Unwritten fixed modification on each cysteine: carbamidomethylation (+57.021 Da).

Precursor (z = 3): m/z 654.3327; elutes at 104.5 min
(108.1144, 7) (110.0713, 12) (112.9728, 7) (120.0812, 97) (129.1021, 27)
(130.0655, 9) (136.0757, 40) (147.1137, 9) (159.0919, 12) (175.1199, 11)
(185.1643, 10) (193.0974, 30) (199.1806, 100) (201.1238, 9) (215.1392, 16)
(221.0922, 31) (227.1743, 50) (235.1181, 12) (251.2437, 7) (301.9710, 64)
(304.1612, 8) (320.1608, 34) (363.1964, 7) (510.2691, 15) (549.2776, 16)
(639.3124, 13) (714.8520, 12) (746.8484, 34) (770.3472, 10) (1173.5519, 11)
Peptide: LLLEPHDLM(+15.99)LMEFTSR
Match probability: 0.80
Other possibilities: LLLEPHDLMLM(+15.99)EFTSR (confidence 0.05)
The site of the modification is ambiguous.
Neutral mass: 1959.976 Da
Fragment annotation (top candidate): a2 199.1806, F immonium 120.0812, b2 227.1743, y5^2 320.1608, y12^2 746.8484, y4 510.2691, y5 639.3124, y12-CH4SO^2 714.8520, H immonium 110.0713, int PH 235.1181, y1 175.1199, y6 770.3472, y3 363.1964

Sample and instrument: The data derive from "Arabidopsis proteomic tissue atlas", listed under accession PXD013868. Taxon: Arabidopsis thaliana. Atlas of the proteome and phosphoproteome of 30 tissues of Arabidopsis thaliana Col-0, with protein complex profiling by size-exclusion chromatography in leaf, flower and root, and a seed protein chase experiment with cycloheximide or MG132 over 8 to 24 h. Each sample was deeply fractionated offline, so runs are fractions of samples. Protein cleavage by trypsin. The peptide ions were fragmented by HCD; the mass spectrometer was Q Exactive HF.